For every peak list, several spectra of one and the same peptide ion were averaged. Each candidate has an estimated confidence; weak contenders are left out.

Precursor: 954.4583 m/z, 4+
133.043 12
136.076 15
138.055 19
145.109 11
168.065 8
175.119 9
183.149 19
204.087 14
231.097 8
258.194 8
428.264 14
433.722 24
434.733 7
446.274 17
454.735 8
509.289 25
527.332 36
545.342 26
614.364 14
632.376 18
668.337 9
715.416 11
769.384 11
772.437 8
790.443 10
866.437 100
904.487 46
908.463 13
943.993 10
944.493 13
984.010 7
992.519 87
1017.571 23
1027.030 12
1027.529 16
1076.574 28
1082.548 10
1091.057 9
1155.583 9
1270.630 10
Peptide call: (itraq4)-ITSVSTGNLC(cam)TEEQS(ph)PPPRPEAYPIPTQTYTR
Confidence: high, 99%
Modified residues: an iTRAQ 4-plex tag on the N-terminus, carbamidomethylation on C10 and phosphorylation on S15 | Formula: C159[13C]3H257N43[15N]O58PS | Explained intensity: 83% | Bond coverage: 14 of 31 | Protein match: Afadin (Afdn, Q9QZQ1) | Position in protein: 1197-1228
What each peak is: 175.119 y1 | 668.337 y5 | 769.384 y6 | 866.437 y7 | 433.722 y7^2 | 1076.574 y9 | 943.993 y16^2 | 992.519 y17^2 | 258.194 b1 | 446.274 b3 | 545.342 b4 | 632.376 b5 | 790.443 b7 | 904.487 b8 | 1017.571 b9 | 984.010 y17-NH3^2 | 1027.030 y18-H3PO4^2 | 1155.583 y20-H3PO4^2 | 1270.630 y22-H3PO4^2 | 428.264 b3-H2O | 527.332 b4-H2O | 614.364 b5-H2O | 715.416 b6-H2O | 772.437 b7-H2O | 231.097 internal TE | 133.043 immonium C(cam) | 136.076 immonium Y | 145.109 whole tag | 944.493 y16^2 iso1 | 1027.529 y18-H3PO4^2 iso1

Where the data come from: Organism of origin: Mus musculus. The spectra were recorded with HCD fragmentation.